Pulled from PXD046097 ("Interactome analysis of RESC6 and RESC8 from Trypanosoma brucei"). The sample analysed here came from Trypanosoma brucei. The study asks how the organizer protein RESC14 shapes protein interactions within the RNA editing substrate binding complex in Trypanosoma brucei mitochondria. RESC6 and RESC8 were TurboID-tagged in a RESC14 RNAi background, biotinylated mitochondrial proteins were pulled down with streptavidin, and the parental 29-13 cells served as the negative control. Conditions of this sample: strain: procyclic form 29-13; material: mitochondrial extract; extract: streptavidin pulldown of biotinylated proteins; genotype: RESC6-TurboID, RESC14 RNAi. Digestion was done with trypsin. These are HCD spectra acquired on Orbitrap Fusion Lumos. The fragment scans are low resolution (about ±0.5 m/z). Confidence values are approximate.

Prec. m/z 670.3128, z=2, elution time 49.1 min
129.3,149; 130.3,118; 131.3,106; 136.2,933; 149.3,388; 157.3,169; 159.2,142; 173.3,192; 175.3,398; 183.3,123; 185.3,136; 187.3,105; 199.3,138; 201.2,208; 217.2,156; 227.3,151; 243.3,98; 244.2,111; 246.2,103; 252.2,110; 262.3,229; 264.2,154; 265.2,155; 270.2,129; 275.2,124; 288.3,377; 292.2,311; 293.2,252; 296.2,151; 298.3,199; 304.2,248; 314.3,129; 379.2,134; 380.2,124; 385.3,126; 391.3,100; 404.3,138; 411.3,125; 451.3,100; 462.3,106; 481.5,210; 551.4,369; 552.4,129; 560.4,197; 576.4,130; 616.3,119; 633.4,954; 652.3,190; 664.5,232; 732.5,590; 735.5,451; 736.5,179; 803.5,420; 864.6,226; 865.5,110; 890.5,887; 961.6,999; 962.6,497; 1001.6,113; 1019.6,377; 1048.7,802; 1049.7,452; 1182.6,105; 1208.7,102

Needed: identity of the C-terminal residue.
Arginine (R)

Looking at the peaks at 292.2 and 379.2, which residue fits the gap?
The two peaks differ by 87.0; this matches serine (S), residue mass 87.0.

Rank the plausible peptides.
MC[+57.0215]SPEAIFTQR
Confidence: high

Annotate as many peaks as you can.
157.3 [y1-H2O] | 175.3 [y1] | 264.2 [a2] | 292.2 [b2] | 379.2 [b3] | 404.3 [y3] | 481.5 [y8^2] | 551.4 [y4] | 552.4 [y4 isotope] | 664.5 [y5] | 735.5 [y6] | 736.5 [y6 isotope] | 864.6 [y7] | 865.5 [y7 isotope] | 961.6 [y8] | 962.6 [y8 isotope] | 1019.6 [b9-H2O] | 1048.7 [y9] | 1049.7 [y9 isotope] | 1208.7 [y10]

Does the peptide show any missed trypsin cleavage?
No missed sites.

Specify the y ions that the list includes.
y1, y3, y4, y5, y6, y7, y8, y9 and y10.